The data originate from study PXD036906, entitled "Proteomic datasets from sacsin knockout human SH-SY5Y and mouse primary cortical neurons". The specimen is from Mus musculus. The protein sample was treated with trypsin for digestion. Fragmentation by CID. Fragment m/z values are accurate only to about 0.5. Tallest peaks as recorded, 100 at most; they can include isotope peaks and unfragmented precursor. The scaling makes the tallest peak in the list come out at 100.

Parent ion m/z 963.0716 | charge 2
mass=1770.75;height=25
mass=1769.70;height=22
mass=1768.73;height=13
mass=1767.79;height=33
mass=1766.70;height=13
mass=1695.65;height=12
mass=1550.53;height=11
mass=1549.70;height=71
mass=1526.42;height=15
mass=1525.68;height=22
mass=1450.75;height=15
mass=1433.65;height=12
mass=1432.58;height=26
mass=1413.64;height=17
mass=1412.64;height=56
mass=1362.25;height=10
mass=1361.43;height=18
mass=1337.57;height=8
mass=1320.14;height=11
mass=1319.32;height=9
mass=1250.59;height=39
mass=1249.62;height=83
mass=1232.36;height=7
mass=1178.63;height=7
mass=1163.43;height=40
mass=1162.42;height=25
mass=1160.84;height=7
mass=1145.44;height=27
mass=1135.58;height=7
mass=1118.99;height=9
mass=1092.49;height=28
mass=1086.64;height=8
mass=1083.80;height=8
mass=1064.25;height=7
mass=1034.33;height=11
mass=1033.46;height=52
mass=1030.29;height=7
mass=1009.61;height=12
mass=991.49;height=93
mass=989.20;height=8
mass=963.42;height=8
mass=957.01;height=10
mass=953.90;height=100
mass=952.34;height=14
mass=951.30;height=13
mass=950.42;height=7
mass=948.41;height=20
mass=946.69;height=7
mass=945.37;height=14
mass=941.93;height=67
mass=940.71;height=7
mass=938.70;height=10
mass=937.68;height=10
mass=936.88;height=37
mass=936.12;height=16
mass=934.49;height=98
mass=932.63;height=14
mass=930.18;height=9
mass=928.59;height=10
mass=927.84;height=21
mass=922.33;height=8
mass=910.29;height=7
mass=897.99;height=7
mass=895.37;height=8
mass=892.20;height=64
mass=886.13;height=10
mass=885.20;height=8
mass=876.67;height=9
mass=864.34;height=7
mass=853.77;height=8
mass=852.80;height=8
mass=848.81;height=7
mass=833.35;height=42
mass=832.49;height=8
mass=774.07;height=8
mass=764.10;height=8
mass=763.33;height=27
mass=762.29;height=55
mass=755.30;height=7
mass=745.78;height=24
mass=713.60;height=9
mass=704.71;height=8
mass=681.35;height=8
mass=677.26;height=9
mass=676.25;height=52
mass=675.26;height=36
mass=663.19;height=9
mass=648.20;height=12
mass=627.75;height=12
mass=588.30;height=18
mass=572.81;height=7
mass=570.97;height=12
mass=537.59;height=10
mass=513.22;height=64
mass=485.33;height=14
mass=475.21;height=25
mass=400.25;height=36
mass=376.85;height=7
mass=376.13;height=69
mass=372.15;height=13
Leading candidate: (tmt)-GLLYSEVTASSLVK(tmt)
ID confidence: firm
Modified residues: a TMT 6/10/11-plex tag on the N-terminus and a TMT 6/10/11-plex tag on K14
Elemental formula: C82[13C]8H151N17[15N]2O26
Intensity explained: 63%
Bond coverage: 12 of 13
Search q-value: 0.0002
Species: Mus musculus
Termini: one end was not made by the enzyme
What each peak is: 953.90 p-H2O++, 934.49 y7, 991.49 b7, 1249.62 y10, 1549.70 b13, 376.13 y1, 513.22 b3, 892.20 b6, 1412.64 y11, 762.29 y5, 676.25 b4, 1033.46 y8, 833.35 y6, 1163.43 b9, 675.26 y4, 400.25 b2, 1092.49 b8, 1145.44 b9-H2O or y9-NH3, 763.33 b5, 1432.58 b12-H2O, 1162.42 y9, 475.21 y2, 1525.68 y12, 588.30 y3, 1413.64 y11 13C, 1450.75 b12, 485.33 a3, 372.15 a2, 648.20 a4, 1433.65 b12-H2O 13C, 1034.33 y8 13C, 1550.53 b13 13C, 677.26 b4 13C, 1337.57 b11, 864.34 a6, 1135.58 a9, 572.81 y9-H2O++